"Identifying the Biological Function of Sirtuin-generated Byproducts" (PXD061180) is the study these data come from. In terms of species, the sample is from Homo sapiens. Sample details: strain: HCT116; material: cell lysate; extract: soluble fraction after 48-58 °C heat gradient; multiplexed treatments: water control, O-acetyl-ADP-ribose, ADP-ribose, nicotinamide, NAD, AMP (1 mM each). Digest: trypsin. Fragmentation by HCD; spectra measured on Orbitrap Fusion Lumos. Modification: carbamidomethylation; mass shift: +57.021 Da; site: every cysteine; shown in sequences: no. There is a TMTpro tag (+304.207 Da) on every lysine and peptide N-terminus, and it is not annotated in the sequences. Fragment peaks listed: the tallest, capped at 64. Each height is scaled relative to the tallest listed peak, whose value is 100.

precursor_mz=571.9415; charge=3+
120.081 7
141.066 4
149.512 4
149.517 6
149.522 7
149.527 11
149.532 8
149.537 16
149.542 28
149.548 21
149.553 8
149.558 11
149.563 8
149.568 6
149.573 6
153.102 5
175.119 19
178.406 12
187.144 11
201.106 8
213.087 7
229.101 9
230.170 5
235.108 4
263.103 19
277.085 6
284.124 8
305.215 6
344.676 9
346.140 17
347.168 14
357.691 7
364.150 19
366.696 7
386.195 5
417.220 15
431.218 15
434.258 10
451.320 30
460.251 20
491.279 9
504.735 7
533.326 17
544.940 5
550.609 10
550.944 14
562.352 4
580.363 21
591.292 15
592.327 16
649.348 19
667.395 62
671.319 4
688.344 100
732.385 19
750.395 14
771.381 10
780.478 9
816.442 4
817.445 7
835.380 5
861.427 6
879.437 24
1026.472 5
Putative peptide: EGTGTEM(+15.99)PMIGDR (99%)
Theoretical neutral mass: 1712.8034 Da
Backbone bonds with an ion: 11 of 12
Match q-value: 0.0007
Protein: Peptidyl-prolyl cis-trans isomerase FKBP4 (FKBP4, Q02790)
Protein's organism: Homo sapiens
Residues the ladder does not order: G11-D12
What each peak is:
* 175.12 = y1
* 305.22 = intact tag
* 344.68 = y6(2+)
* 347.17 = y3
* 434.26 = b1
* 460.25 = y4
* 491.28 = b2
* 550.61 = p-CH4SO(3+)
* 550.94 = p-CH4SO(3+) M+1
* 591.29 = y5
* 592.33 = b3
* 649.35 = b4
* 671.32 = y6-NH3
* 688.34 = y6
* 732.39 = b5-H2O
* 750.40 = b5
* 771.38 = y7-CH4SO
* 835.38 = y7
* 861.43 = b6-H2O
* 879.44 = b6
* 1026.47 = b7